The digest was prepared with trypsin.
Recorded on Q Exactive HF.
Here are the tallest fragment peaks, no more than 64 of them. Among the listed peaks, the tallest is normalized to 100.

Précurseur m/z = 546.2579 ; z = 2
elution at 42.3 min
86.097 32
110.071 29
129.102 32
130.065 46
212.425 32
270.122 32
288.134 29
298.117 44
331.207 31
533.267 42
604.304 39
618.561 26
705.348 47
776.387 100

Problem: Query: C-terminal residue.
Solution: It is arginine (R).

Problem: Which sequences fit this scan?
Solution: EWATASDGVR (99%)

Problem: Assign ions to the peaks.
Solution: a2 (288.134), b2-H2O (298.117), y3 (331.207), y5 (533.267), y6 (604.304), y7 (705.348), y8 (776.387)

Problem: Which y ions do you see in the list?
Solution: y3, y5, y6, y7 and y8.